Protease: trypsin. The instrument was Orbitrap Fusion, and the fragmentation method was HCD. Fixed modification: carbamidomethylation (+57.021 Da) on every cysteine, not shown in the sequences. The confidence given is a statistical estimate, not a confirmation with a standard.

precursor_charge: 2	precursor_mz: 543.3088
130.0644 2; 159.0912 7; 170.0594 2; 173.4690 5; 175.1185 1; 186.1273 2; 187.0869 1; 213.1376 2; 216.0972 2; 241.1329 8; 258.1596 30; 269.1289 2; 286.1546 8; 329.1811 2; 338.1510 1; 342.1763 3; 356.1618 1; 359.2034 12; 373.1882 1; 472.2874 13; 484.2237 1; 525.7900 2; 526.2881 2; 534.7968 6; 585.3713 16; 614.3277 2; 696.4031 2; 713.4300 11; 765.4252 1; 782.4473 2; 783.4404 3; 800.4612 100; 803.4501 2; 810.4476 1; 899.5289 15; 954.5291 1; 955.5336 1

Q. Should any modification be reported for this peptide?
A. No.

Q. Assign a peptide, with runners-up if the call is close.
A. WVSQLLPSR, probability 0.99

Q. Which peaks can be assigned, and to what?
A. y1 at 175.12, y3 at 359.20, y4 at 472.29, y5 at 585.37, y6 at 713.43, y7 at 800.46, y8 at 899.53, b2 at 286.15, b3 at 373.19, b5 at 614.33, y3-NH3 at 342.18, y6-NH3 at 696.40, y7-H2O at 782.45, y7-NH3 at 783.44, b4-NH3 at 484.22, a2 at 258.16, p-NH3²⁺ at 534.80, int SQ at 216.10, int SQL at 329.18, imm(W) at 159.09